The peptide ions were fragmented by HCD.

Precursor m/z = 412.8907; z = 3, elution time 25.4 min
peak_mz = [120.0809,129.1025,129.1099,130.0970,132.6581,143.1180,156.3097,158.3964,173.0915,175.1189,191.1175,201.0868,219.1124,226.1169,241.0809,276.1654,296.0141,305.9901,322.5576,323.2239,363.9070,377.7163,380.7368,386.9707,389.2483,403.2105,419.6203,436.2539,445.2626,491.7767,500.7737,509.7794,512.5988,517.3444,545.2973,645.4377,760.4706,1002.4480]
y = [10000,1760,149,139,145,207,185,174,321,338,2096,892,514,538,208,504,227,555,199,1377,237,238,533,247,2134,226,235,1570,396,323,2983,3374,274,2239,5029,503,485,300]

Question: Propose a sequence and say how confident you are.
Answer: FAEEDKKLKE
Probability correct: 0.90

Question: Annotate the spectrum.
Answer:
389.25: y(3)
517.34: y(4)
645.44: y(5)
323.22: y(5)^2+
760.47: y(6)
380.74: y(6)^2+
445.26: y(7)^2+
509.78: y(8)^2+
219.11: b(2)
545.30: b(9)^2+
436.25: y(7)-H2O^2+
500.77: y(8)-H2O^2+
191.12: a(2)
120.08: Imm-F

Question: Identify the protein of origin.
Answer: Endoplasmic reticulum chaperone BiP (HSPA5, P11021), residues 548 to 557.

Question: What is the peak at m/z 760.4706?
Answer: m/z 760.4706 is identified as y(6), representing the last 6 residues (DKKLKE), charge 1+.

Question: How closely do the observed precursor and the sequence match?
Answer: We calculate m/z 412.8872, so the error is +8.5 ppm.

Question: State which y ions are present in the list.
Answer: y3, y4, y5, y6, y7 and y8.